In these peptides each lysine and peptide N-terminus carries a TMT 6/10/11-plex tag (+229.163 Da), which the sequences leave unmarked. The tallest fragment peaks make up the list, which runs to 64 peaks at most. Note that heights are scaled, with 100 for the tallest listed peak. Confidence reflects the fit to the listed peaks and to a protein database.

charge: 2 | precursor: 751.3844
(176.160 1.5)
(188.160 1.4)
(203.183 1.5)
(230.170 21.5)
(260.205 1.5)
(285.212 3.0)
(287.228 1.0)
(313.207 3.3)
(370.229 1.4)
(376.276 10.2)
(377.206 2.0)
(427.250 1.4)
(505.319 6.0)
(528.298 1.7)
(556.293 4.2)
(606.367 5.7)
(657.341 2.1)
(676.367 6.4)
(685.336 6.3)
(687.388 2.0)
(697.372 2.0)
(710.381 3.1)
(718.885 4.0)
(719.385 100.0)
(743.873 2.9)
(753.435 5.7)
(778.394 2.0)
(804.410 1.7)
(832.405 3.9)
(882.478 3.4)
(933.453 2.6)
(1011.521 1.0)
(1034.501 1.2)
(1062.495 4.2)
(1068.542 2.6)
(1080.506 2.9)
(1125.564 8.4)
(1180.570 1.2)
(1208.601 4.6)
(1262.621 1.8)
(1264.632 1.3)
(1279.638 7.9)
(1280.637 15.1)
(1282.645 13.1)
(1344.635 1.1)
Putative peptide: M(ox)GGEEFTEK
Match confidence: very high, 99%
Runners-up: none
Modifications: oxidation on M1
Backbone bonds with an ion: 8 of 8
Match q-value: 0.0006
Protein match: Atlastin (atl, Q9VC57)
Protein positions: 383-391
Taxon: Drosophila melanogaster
Measured neutral mass: 1500.754 Da
Peak identities: tag ion at 230.170; b2-CH4SO at 370.229; y1 at 376.276; b1 at 377.206; b3-CH4SO at 427.250; y2 at 505.319; b4-CH4SO at 556.293; y3 at 606.367; b5-CH4SO at 685.336; p-CH4SO^2 at 719.385; y4 at 753.435; b6-CH4SO at 832.405; y5 at 882.478; b7-CH4SO at 933.453; y6 at 1011.521; b8-CH4SO at 1062.495; y7 at 1068.542; y8 at 1125.564

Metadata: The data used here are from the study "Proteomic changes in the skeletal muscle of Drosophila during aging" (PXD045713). Taxonomy: Drosophila melanogaster. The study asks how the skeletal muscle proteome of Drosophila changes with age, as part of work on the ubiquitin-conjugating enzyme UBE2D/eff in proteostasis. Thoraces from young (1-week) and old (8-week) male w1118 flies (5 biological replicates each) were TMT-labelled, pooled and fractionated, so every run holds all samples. Experimental condition: run type: fraction series; strain: w1118; material: thorax (skeletal muscle), male; mixed conditions: age 1 week and 8 weeks; fraction: 7. The digest was prepared with trypsin. These are HCD spectra acquired on Orbitrap Fusion.